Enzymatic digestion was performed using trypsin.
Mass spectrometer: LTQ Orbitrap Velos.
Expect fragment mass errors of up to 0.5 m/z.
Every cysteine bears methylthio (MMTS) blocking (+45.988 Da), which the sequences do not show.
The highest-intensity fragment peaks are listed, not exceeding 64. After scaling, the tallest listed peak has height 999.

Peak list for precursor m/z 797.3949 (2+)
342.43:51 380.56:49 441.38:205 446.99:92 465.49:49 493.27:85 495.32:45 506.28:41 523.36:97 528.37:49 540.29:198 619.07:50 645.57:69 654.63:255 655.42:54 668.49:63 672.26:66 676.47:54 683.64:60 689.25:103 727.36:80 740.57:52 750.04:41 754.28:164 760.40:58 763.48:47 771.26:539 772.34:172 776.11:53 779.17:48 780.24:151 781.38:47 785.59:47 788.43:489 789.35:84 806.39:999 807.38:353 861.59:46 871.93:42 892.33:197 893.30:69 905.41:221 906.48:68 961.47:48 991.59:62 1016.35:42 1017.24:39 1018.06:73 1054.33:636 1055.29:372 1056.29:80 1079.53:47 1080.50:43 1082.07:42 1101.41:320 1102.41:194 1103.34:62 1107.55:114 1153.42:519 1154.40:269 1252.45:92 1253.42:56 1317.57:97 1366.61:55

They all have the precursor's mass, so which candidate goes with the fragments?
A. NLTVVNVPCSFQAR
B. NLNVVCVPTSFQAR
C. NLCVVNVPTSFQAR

B

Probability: 0.99
Matched peaks:
806.39,y7
1054.33,y9
771.26,b7-17
1153.42,y10
788.43,precursor-18^2
1055.29,y9 M+1
807.38,y7 M+1
1154.40,y10 M+1
905.41,y8
441.38,b4
540.29,b5
772.34,b7-17 M+1
689.25,b6
523.36,b5-17
1252.45,y11
906.48,y8 M+1
672.26,b6-17
760.40,a7
1253.42,y11 M+1
1366.61,y12
740.57,y13^2